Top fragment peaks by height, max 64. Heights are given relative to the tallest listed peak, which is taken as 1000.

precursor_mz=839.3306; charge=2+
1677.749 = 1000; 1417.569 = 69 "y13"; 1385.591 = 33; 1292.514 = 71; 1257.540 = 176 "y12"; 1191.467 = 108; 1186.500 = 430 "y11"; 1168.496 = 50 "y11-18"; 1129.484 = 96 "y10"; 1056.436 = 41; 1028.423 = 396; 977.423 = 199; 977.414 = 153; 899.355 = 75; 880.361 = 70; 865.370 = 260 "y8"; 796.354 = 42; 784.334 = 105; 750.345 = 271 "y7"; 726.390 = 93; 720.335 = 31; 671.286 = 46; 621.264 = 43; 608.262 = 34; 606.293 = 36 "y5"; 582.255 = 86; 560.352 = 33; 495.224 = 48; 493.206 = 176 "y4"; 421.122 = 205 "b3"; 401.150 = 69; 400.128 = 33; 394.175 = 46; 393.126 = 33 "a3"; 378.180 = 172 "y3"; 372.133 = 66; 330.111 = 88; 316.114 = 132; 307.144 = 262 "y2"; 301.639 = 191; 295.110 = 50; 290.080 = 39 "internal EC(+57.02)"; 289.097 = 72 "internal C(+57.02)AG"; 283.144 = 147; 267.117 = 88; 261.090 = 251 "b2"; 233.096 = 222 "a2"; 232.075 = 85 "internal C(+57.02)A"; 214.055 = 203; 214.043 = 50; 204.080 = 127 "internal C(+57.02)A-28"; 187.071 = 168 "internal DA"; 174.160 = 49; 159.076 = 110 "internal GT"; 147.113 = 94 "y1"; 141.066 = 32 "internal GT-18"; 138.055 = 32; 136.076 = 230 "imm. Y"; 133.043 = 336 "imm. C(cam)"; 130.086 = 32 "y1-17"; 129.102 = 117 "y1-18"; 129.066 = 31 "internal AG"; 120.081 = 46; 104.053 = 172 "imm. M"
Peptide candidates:
#1 MEC(+57.02)AGTYDGSIDAC(+57.02)K | 99%
Modifications: carbamidomethylation on C3 and carbamidomethylation on C14
Chemical formula: C66H104N18O27S3
Precursor mass error: -0.8 ppm
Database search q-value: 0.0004
Order not shown by the fragments: M1-E2, T6-Y7, G9-S10

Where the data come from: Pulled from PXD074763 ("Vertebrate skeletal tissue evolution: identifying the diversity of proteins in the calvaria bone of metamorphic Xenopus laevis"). This sample is of Xenopus laevis origin. The sample: material: calvaria bone (frontoparietal); time: stage NF60 (metamorphic tadpole). The digesting enzyme was trypsin. The instrument was Q Exactive HF-X. Fragments with a clear isotope pattern were recalculated as singly charged ions.